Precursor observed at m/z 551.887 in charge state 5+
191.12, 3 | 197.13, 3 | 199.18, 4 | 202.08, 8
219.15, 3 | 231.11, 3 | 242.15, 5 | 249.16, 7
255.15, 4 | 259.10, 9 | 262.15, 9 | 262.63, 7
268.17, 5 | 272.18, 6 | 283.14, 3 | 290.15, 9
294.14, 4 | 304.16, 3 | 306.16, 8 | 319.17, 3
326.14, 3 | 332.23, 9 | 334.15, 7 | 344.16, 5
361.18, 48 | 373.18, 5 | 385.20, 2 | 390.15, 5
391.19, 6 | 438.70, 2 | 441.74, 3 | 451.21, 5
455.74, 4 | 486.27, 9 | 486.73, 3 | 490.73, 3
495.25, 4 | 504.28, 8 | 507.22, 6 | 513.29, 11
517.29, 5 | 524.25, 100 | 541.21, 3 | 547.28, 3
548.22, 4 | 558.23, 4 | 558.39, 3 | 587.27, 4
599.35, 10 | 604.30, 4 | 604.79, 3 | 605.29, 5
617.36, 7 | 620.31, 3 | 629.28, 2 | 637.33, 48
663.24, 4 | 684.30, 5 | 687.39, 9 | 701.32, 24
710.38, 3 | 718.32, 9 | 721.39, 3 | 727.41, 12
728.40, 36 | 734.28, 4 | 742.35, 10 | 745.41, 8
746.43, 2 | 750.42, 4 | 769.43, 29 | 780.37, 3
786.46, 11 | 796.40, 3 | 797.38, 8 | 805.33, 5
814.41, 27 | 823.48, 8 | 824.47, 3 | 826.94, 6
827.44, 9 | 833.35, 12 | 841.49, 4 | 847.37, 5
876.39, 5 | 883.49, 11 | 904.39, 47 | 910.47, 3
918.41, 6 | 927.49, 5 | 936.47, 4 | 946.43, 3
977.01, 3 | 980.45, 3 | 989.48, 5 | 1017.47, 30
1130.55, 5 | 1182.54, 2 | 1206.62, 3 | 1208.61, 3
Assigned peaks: y2 = 332.23, y4 = 558.39, y12^2 = 769.43, y12^3 = 513.29, y13^2 = 826.94, y14^2 = 883.49, b2 = 202.08, b3 = 259.10, b4 = 390.15, b6 = 558.23, y8-NH3^2 = 504.28, b6-NH3 = 541.21, y13^2+i = 827.44
Assignment: NSGMPAVFWLDPYRPHEAELIK[Carbamidomethyl]K
ID confidence: very low, 35%
Alternative assignments: none in contention
Measured neutral mass: 2754.399 Da

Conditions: The sample was prepared from Cupriavidus metallidurans CH34. Sample conditions: medium: Tris-buffered mineral salt medium with sodium gluconate. Protein digestion was performed with trypsin. Acquired on Orbitrap Exploris 480 with HCD.